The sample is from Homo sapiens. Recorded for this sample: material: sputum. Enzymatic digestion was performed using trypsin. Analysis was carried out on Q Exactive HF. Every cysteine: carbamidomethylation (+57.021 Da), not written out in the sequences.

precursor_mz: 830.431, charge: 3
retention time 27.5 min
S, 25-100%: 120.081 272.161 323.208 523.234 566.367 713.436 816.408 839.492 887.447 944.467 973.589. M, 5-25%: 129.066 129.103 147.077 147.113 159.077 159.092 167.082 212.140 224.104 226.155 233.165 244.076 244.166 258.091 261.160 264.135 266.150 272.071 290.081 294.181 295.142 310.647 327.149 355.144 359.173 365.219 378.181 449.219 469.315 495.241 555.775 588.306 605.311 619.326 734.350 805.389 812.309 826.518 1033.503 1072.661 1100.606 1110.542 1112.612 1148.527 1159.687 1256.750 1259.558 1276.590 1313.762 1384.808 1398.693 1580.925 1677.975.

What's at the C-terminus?
K, that is, lysine.

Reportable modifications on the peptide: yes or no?
No modifications to list.

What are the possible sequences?
ECPPCPAPPVAGPSVFLFPPKPK
Probability: 0.99

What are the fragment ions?
mz,ion
147.11,y1
244.17,y2
469.32,y4
566.37,y5
713.44,y6
826.52,y7
973.59,y8
1072.66,y9
1159.69,y10
1256.75,y11
1313.76,y12
1384.81,y13
1580.93,y15
1677.98,y16
839.49,y16^2
1100.61,y21^2
290.08,b2
812.31,b7
129.10,y1-18
226.16,y2-18
272.07,b2-18
266.15,int PAP
294.18,int PPV
323.21,int PPK
355.14,int CPP
365.22,int APPV
523.23,int PPCPA
120.08,F immonium